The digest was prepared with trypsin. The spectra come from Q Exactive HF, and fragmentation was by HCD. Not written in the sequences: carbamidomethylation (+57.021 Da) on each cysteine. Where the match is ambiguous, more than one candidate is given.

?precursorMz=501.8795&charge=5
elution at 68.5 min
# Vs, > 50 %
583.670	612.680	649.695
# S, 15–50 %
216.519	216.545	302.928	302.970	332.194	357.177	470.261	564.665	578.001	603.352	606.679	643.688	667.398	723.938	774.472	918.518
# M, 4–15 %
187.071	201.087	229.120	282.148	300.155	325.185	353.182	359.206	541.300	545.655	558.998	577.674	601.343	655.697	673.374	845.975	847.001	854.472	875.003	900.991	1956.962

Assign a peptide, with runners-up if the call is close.
1. AVEGLAESGGSTLKSIERFLKGQK [near certain, 98%]

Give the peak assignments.
612.680	y17+++
583.670	y16+++
564.665	y15+++
603.352	y10++
667.398	y11++
470.261	b5+
918.518	y17++
357.177	b4+
723.938	y12++
332.194	y3+
774.472	y13++
187.071	int EG
300.155	b3+
875.003	y16++
545.655	y14+++
541.300	b6+
655.697	y18+++
282.148	b3-H2O+
201.087	int AE
229.120	int VE

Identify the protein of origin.
Histone acetyltransferase KAT6A (KAT6A, Q92794), residues 106 to 129.

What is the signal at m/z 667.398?
m/z 667.398 represents y11++, namely the last 11 residues (KSIERFLKGQK), charge 2+.